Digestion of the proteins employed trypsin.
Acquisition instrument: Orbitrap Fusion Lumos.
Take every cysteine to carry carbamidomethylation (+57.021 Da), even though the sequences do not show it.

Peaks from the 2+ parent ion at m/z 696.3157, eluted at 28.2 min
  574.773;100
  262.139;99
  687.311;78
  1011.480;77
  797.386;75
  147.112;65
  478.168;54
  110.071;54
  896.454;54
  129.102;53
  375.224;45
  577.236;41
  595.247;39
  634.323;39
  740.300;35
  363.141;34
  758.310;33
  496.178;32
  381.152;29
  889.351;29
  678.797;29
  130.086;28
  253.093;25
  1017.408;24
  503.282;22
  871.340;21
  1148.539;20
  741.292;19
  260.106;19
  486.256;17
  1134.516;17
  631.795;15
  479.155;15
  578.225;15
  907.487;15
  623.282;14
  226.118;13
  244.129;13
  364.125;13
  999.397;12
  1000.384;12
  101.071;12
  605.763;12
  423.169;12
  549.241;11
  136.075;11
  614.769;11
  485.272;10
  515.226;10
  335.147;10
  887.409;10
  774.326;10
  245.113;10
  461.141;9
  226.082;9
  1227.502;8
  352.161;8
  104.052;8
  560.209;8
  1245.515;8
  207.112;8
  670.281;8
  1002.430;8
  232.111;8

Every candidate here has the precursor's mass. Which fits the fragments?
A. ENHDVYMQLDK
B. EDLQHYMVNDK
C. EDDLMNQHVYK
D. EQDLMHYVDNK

Answer: A

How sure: 99%
Ions assigned:
m/z 147.112: y1
m/z 262.139: y2
m/z 375.224: y3
m/z 503.282: y4
m/z 634.323: y5
m/z 797.386: y6
m/z 896.454: y7
m/z 1011.480: y8
m/z 1148.539: y9
m/z 574.773: y9++
m/z 631.795: y10++
m/z 381.152: b3
m/z 496.178: b4
m/z 595.247: b5
m/z 758.310: b6
m/z 889.351: b7
m/z 1017.408: b8
m/z 1245.515: b10
m/z 129.102: y1-H2O
m/z 130.086: y1-NH3
m/z 244.129: y2-H2O
m/z 245.113: y2-NH3
m/z 485.272: y4-H2O
m/z 486.256: y4-NH3
m/z 623.282: y10-NH3++
m/z 226.082: b2-H2O
m/z 363.141: b3-H2O
m/z 364.125: b3-NH3
m/z 478.168: b4-H2O
m/z 479.155: b4-NH3
m/z 577.236: b5-H2O
m/z 578.225: b5-NH3
m/z 740.300: b6-H2O
m/z 871.340: b7-H2O
m/z 999.397: b8-H2O
m/z 1000.384: b8-NH3
m/z 1227.502: b10-H2O
m/z 687.311: p-H2O++
m/z 232.111: MQ-CO internal
m/z 253.093: HD internal
m/z 260.106: MQ internal
m/z 352.161: HDV internal
m/z 423.169: YMQ internal
m/z 515.226: HDVY internal
m/z 101.071: immonium Q
m/z 104.052: immonium M
m/z 110.071: immonium H
m/z 136.075: immonium Y